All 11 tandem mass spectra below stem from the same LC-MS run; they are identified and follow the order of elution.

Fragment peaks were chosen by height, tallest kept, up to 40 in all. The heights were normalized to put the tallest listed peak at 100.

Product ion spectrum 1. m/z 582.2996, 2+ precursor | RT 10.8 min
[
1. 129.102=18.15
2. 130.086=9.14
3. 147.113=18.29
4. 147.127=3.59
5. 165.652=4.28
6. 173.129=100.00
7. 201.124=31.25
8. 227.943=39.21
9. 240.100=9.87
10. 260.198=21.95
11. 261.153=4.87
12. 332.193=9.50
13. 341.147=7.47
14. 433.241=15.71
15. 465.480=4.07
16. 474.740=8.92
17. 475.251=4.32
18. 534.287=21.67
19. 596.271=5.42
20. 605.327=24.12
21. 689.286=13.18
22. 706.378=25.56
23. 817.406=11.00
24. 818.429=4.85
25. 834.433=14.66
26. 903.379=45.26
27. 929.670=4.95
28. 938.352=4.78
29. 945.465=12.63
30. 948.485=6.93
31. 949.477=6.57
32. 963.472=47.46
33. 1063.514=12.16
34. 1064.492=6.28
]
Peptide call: TVEQTATTANK (near certain)
Calculated mass: 1162.5830 Da; Explained intensity: 63%; Bond coverage: 9 of 10; Neutral mass: 1162.585 Da
Peaks accounted for:
- y_1, 147.113
- y_2, 261.153
- y_3, 332.193
- y_4, 433.241
- y_5, 534.287
- y_6, 605.327
- y_7, 706.378
- y_8, 834.433
- y_9, 963.472
- b_2, 201.124
- y_1-H2O, 129.102
- y_1-NH3, 130.086
- y_8-NH3, 817.406
- y_9-H2O, 945.465
- a_2, 173.129

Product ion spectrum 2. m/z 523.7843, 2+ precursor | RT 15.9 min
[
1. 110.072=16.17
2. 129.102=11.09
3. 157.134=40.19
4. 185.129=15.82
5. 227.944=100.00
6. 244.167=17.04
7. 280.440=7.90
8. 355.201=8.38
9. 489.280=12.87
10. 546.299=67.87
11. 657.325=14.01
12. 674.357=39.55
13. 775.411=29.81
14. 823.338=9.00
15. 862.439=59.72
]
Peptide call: ALSTQGGSVAR (near certain)
Calculated mass: 1045.5516 Da; Explained intensity: 68%; Bond coverage: 5 of 10; Neutral mass: 1045.554 Da
Peaks accounted for:
- y_5, 489.280
- y_6, 546.299
- y_7, 674.357
- y_8, 775.411
- y_9, 862.439
- b_2, 185.129
- y_7-NH3, 657.325
- b_4-H2O, 355.201
- a_2, 157.134
- a_3, 244.167

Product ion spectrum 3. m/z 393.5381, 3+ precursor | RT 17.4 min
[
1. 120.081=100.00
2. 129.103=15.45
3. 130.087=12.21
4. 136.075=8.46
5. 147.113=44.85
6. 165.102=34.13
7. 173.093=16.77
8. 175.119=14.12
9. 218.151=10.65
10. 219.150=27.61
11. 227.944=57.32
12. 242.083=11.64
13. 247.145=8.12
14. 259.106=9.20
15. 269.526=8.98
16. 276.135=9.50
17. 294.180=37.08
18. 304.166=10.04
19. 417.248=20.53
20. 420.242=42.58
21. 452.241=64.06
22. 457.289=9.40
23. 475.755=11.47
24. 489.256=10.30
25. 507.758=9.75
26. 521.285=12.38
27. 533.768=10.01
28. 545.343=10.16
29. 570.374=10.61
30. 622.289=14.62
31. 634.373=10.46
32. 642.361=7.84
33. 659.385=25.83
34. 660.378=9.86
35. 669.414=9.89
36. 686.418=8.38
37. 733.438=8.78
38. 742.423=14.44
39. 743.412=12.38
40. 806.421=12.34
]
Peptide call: FQPM(+15.99)NKIER (near certain)
Calculated mass: 1177.5914 Da; Explained intensity: 45%; Bond coverage: 7 of 8; Neutral mass: 1177.592 Da
Peaks accounted for:
- y_1, 175.119
- y_2, 304.166
- y_3, 417.248
- y_4, 545.343
- y_5, 659.385
- y_6, 806.421
- y_7^2+, 452.241
- b_2, 276.135
- y_5-NH3, 642.361
- y_6-CH4SO, 742.423
- y_7-CH4SO^2+, 420.242
- y_8-NH3^2+, 507.758
- b_2-NH3, 259.106
- F immonium, 120.081

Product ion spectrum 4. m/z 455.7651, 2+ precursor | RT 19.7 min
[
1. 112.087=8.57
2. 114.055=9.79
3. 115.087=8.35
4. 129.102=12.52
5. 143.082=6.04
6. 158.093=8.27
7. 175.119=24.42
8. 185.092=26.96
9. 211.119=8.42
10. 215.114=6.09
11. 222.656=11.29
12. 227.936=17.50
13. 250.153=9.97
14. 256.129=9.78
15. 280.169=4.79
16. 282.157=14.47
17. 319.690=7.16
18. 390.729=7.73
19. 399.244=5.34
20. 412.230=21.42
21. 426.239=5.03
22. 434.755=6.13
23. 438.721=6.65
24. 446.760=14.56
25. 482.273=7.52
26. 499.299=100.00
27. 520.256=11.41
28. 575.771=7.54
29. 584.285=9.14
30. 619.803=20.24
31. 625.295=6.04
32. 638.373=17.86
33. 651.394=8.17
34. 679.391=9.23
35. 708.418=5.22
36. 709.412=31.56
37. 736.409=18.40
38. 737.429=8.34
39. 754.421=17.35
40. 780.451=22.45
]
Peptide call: (+42.01)-AAARPGLGR (near certain)
Calculated mass: 909.5144 Da; Explained intensity: 70%; Bond coverage: 6 of 8; Neutral mass: 909.516 Da
Peaks accounted for:
- y_1, 175.119
- y_5, 499.299
- y_5^2+, 250.153
- y_8^2+, 399.244
- b_1, 114.055
- b_2, 185.092
- b_3, 256.129
- b_4, 412.230
- b_7, 679.391
- b_8, 736.409
- y_1-NH3, 158.093
- y_2-NH3, 215.114
- y_5-NH3, 482.273
- y_6-NH3, 638.373
- y_6-NH3^2+, 319.690
- y_7-NH3, 709.412
- y_8-NH3, 780.451
- y_8-NH3^2+, 390.729
- a_7, 651.394
- a_8, 708.418
- p-H2O^2+, 446.760
- internal AA-CO, 115.087
- internal AA, 143.082
- R-NH3 immonium, 112.087

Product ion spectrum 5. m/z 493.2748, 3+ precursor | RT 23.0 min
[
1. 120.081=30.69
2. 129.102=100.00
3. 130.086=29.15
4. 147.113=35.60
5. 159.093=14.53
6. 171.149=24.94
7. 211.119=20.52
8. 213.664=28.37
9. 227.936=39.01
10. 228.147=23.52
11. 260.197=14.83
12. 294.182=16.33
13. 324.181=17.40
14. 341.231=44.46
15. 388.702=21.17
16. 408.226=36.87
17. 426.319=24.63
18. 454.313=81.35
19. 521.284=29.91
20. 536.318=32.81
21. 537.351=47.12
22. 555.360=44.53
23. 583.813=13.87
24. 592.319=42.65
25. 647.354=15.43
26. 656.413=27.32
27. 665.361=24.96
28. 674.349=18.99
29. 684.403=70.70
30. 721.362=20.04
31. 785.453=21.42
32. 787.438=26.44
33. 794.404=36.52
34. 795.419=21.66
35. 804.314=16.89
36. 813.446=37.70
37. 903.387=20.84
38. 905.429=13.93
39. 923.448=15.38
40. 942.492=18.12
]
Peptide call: ARIITEEEKNFK (near certain)
Calculated mass: 1476.7936 Da; Explained intensity: 74%; Bond coverage: 10 of 11; Neutral mass: 1476.803 Da
Peaks accounted for:
- y_1, 147.113
- y_2, 294.182
- y_3, 408.226
- y_4, 536.318
- y_5, 665.361
- y_6, 794.404
- y_7, 923.448
- b_2, 228.147
- b_3, 341.231
- b_4, 454.313
- b_5, 555.360
- b_6, 684.403
- b_7, 813.446
- b_8, 942.492
- y_1-H2O, 129.102
- y_1-NH3, 130.086
- y_5-H2O, 647.354
- y_5-H2O^2+, 324.181
- y_6-H2O^2+, 388.702
- y_7-H2O, 905.429
- b_2-NH3, 211.119
- b_5-H2O, 537.351
- b_10-H2O^2+, 583.813
- a_4, 426.319
- a_6, 656.413
- a_7, 785.453
- F immonium, 120.081

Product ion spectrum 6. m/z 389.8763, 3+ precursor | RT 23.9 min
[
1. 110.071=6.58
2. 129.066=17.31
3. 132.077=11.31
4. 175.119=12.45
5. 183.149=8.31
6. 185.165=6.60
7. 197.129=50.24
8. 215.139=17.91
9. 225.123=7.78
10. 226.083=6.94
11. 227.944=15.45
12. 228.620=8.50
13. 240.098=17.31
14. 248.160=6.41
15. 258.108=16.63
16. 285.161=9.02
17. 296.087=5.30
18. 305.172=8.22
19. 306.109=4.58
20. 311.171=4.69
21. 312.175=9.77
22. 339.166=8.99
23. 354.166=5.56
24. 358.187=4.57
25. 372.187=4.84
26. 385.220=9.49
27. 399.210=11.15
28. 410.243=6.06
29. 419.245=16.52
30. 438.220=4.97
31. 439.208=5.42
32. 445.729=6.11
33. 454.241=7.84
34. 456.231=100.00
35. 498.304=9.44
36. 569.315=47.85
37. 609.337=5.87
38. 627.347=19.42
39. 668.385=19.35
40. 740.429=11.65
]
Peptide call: EIEQVIGSHR (near certain)
Calculated mass: 1166.6044 Da; Explained intensity: 55%; Bond coverage: 6 of 9; Neutral mass: 1166.607 Da
Peaks accounted for:
- y_1, 175.119
- y_2, 312.175
- y_3, 399.210
- y_4, 456.231
- y_4^2+, 228.620
- y_5, 569.315
- y_5^2+, 285.161
- y_6, 668.385
- y_4-H2O, 438.220
- y_4-NH3, 439.208
- y_8-H2O^2+, 454.241
- b_2-H2O, 225.123
- b_3-H2O, 354.166
- a_2, 215.139
- internal EQ-H2O, 240.098
- internal EQ, 258.108
- H immonium, 110.071

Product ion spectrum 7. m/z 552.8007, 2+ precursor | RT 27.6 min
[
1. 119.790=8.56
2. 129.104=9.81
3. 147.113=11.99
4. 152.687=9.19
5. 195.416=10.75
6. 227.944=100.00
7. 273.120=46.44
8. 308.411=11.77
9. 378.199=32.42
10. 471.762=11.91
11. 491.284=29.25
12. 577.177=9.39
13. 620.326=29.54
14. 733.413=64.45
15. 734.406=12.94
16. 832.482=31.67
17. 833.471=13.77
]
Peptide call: SGQVLEISGSK (near certain)
Calculated mass: 1103.5823 Da; Explained intensity: 60%; Bond coverage: 6 of 10; Neutral mass: 1103.587 Da
Peaks accounted for:
- y_1, 147.113
- y_4, 378.199
- y_5, 491.284
- y_6, 620.326
- y_7, 733.413
- y_8, 832.482
- b_3, 273.120
- y_1-H2O, 129.104
- y_9-H2O^2+, 471.762

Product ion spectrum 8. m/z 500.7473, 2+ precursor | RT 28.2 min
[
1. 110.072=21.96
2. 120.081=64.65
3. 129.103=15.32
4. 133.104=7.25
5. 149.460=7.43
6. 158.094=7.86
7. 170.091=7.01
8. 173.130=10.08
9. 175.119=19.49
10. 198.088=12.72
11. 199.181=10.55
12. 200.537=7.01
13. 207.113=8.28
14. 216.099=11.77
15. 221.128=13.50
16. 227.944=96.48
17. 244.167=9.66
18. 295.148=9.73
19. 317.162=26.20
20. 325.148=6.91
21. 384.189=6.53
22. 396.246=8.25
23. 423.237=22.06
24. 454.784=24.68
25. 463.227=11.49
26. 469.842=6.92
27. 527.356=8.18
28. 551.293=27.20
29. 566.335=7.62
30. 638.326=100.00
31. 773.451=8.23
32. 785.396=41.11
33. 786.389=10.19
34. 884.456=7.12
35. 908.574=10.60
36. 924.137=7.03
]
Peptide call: GGTFSQTFR (near certain)
Calculated mass: 999.4774 Da; Explained intensity: 47%; Bond coverage: 5 of 8; Neutral mass: 999.480 Da
Peaks accounted for:
- y_1, 175.119
- y_3, 423.237
- y_4, 551.293
- y_5, 638.326
- y_6, 785.396
- b_3, 216.099
- y_1-NH3, 158.094
- y_8-H2O^2+, 463.227
- b_3-H2O, 198.088
- F immonium, 120.081

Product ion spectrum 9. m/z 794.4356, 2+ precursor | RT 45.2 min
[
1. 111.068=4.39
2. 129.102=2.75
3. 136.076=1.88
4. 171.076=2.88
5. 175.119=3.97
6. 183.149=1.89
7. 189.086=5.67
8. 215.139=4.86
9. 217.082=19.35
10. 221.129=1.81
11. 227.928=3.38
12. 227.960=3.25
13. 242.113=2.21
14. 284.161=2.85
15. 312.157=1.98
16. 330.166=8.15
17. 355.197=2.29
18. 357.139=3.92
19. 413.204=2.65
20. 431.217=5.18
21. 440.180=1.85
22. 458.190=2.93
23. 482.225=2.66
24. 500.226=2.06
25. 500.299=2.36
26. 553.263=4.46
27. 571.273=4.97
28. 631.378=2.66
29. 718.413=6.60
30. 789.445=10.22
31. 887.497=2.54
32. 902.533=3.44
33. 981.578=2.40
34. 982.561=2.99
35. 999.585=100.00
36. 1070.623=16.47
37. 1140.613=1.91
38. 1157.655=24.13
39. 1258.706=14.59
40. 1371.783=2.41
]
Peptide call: SELTSAPIASLTLER (near certain)
Calculated mass: 1586.8516 Da; Explained intensity: 83%; Bond coverage: 10 of 14; Neutral mass: 1586.857 Da
Peaks accounted for:
- y_1, 175.119
- y_5, 631.378
- y_6, 718.413
- y_7, 789.445
- y_8, 902.533
- y_9, 999.585
- y_9^2+, 500.299
- y_10, 1070.623
- y_11, 1157.655
- y_12, 1258.706
- y_13, 1371.783
- b_2, 217.082
- b_3, 330.166
- b_4, 431.217
- y_9-H2O, 981.578
- y_9-NH3, 982.561
- b_3-H2O, 312.157
- b_4-H2O, 413.204
- b_6-H2O, 571.273
- a_2, 189.086
- internal LT, 215.139

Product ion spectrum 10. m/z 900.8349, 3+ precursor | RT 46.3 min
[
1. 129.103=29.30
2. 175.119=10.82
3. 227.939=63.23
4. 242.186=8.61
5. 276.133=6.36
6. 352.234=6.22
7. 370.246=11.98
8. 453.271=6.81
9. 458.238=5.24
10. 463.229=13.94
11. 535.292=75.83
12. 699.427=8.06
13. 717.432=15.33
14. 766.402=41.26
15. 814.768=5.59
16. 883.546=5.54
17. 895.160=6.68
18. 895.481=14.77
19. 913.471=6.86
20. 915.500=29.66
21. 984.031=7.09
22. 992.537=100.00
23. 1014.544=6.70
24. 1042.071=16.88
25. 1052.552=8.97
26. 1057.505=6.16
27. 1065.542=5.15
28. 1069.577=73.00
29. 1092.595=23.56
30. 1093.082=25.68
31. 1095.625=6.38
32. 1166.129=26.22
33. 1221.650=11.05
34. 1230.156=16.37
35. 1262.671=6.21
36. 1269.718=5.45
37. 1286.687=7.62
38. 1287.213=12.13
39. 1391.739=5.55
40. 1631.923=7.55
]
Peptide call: KIQFTVPLLEPHLDPEAAEQIRR (very likely)
Calculated mass: 2699.4759 Da; Explained intensity: 67%; Bond coverage: 8 of 22; Neutral mass: 2699.483 Da
Peaks accounted for:
- y_1, 175.119
- y_9, 1069.577
- y_9^2+, 535.292
- y_13^2+, 766.402
- y_17^2+, 992.537
- y_18^2+, 1042.071
- y_19^2+, 1092.595
- y_20^2+, 1166.129
- y_21^2+, 1230.156
- b_2, 242.186
- b_3, 370.246
- b_6, 717.432
- b_14, 1631.923
- y_9-NH3, 1052.552
- y_17-NH3^2+, 984.031
- y_21-NH3^2+, 1221.650
- b_3-H2O, 352.234
- b_6-H2O, 699.427
- p-NH3^3+, 895.160
- internal QF, 276.133
- internal PLLE, 453.271
- internal PHLD, 463.229

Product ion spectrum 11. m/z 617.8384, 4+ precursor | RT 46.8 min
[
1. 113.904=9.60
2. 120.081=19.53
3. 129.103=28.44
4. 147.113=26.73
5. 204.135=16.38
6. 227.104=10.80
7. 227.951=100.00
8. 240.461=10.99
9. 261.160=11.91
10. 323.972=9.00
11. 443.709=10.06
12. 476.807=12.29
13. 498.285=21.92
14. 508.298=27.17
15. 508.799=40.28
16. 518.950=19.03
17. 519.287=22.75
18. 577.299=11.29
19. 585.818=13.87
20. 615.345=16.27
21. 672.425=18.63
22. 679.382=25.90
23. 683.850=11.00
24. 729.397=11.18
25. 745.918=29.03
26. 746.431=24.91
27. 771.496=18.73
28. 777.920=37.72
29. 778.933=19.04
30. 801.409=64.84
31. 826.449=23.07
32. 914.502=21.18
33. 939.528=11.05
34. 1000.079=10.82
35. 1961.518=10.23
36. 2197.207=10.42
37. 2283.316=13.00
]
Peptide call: KPEFLEGLPDKM(+15.99)KLFSQFLGK (very likely)
Calculated mass: 2467.3185 Da; Explained intensity: 45%; Bond coverage: 10 of 20; Neutral mass: 2467.324 Da
Peaks accounted for:
- y_1, 147.113
- y_2, 204.135
- y_6, 679.382
- y_7, 826.449
- y_8, 939.528
- y_12^2+, 729.397
- y_13^2+, 777.920
- y_13^3+, 518.950
- y_20^4+, 585.818
- b_5, 615.345
- b_7, 801.409
- b_8, 914.502
- y_1-H2O, 129.103
- F immonium, 120.081
- y_13^3+ isotope, 519.287

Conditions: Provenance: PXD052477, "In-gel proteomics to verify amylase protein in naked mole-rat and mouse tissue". Species listed for the study: Mus musculus and Heterocephalus glaber. Protease: trypsin. MS instrument: Orbitrap Exploris 480 | fragmentation: HCD.